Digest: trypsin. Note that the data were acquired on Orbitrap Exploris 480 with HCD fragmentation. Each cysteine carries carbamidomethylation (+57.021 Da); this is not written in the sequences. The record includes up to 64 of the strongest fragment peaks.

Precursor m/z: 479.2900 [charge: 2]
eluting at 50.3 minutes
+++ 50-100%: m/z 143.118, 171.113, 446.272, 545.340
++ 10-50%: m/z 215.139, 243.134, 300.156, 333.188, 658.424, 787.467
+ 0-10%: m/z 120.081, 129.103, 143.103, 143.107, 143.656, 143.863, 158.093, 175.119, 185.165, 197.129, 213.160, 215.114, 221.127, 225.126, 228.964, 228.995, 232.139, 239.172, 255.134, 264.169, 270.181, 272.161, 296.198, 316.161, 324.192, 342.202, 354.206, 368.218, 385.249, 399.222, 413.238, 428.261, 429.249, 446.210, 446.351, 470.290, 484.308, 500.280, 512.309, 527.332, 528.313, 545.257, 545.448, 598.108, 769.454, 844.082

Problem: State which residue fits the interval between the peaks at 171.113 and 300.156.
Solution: A difference of 129.043 is observed; it matches glutamate (E), residue mass 129.043.

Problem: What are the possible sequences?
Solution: GLELVLTGR
Probability correct: 99%

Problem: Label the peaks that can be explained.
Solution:
- 175.12: y1
- 232.14: y2
- 333.19: y3
- 446.27: y4
- 545.34: y5
- 658.42: y6
- 787.47: y7
- 171.11: b2
- 300.16: b3
- 413.24: b4
- 512.31: b5
- 158.09: y1-NH3
- 215.11: y2-NH3
- 316.16: y3-NH3
- 428.26: y4-H2O
- 429.25: y4-NH3
- 527.33: y5-H2O
- 528.31: y5-NH3
- 264.17: y5-H2O++
- 769.45: y7-H2O
- 143.12: a2
- 272.16: a3
- 185.17: LV-CO internal
- 197.13: LT-H2O internal
- 213.16: LV internal
- 215.14: LT internal
- 243.13: LE internal
- 324.19: ELV-H2O internal
- 342.20: ELV internal

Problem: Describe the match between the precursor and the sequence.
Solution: m/z calculated: 479.2900. Resulting error: 0.0 ppm.

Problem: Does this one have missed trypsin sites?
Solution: It has none.

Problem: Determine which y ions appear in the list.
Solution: y1, y2, y3, y4, y5, y6 and y7.

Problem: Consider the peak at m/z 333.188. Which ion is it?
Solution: That's y3 at m/z 333.188, in other words the last 3 residues (TGR), charge 1+.